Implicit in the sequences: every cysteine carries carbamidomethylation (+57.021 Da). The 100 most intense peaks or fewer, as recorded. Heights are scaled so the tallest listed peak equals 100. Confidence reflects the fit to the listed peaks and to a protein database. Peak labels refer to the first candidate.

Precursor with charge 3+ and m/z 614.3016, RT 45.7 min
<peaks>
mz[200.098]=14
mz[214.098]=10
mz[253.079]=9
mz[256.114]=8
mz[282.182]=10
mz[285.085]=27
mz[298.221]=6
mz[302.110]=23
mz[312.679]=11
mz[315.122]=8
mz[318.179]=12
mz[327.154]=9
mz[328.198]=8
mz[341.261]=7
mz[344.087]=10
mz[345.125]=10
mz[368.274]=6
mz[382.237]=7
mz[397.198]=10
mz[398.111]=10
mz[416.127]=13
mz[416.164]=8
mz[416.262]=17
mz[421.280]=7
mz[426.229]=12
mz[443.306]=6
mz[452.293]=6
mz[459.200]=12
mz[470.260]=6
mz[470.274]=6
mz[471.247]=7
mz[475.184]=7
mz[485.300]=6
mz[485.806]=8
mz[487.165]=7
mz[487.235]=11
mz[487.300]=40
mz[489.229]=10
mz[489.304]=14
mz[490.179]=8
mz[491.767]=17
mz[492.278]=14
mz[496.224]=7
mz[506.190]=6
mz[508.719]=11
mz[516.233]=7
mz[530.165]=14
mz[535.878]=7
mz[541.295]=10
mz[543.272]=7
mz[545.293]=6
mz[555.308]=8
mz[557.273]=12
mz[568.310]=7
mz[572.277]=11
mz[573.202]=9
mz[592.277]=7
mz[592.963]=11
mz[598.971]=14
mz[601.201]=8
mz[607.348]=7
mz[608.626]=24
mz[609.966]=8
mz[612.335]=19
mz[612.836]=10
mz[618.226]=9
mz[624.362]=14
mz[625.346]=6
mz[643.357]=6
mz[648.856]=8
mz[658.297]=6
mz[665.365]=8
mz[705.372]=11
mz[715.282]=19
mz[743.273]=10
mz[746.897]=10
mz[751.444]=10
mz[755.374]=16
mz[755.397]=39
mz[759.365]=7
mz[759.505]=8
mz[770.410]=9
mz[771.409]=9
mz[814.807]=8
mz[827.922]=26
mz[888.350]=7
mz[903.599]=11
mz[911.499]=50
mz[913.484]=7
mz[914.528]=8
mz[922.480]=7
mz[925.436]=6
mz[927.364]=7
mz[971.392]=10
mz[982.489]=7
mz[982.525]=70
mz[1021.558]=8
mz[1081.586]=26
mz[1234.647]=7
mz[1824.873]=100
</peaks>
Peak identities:
y4: 416.262
y5 +A: 487.300
y6 +H: 624.362
y6(2+): 312.679
y7 +M: 755.397
y9 +GV: 911.499
y10 +A: 982.525
y10(2+): 491.767
y11 +V: 1081.586
y11(2+): 541.295
y13(2+) +AA: 612.335
y17(2+): 770.410
y18(2+) +D: 827.922
b2 +WD: 302.110
b4 +MG: 490.179
b6 +GA: 618.226
y5-NH3: 470.274
y12-NH3(2+): 568.310
precursor-NH3(3+): 608.626
y13(2+)+i: 612.836
Candidate peptides:
  WDMGGAAAVAGVMHALAGR, probability 99%
Mods: none
Elemental formula: C79H125N25O22S2
Error: -2.3 ppm
Intensity explained: 34%
Protein: Probable cytosol aminopeptidase (pepA, Q9A7M9)
Residues: 280-298
Order not shown by the fragments: M3-G4, G5-A6, G11-V12, L16-R19

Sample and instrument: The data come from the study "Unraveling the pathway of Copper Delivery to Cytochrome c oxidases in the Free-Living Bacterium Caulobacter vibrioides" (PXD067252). Material from Caulobacter vibrioides NA1000 was analysed. Peptides were generated by digestion with trypsin. Data acquired on timsTOF Pro.